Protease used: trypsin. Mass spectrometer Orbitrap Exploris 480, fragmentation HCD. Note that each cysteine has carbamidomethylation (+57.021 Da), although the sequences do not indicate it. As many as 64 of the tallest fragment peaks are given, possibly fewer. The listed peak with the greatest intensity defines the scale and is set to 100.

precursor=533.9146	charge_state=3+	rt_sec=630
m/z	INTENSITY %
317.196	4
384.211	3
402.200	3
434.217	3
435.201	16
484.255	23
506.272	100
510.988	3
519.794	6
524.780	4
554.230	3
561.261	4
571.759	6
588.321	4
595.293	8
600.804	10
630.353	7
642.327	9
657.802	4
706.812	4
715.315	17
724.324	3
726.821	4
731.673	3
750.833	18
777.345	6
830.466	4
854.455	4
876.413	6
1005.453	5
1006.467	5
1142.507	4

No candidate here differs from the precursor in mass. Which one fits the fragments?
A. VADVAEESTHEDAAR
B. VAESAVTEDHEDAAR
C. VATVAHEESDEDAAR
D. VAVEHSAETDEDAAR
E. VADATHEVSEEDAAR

Final answer: E, VADATHEVSEEDAAR. Matches among the b and y ions: 5 for A, 6 for B, 4 for C, 5 for D and 12 for E.

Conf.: near certain
Fragment annotation:
| m/z | ion |
|---|---|
| 317.196 | y_3 |
| 561.261 | y_5 |
| 777.345 | y_7 |
| 876.413 | y_8 |
| 1005.453 | y_9 |
| 1142.507 | y_10 |
| 571.759 | y_10^2+ |
| 657.802 | y_12^2+ |
| 715.315 | y_13^2+ |
| 750.833 | y_14^2+ |
| 595.293 | b_6 |
| 724.324 | b_7 |
| 706.812 | y_13-17^2+ |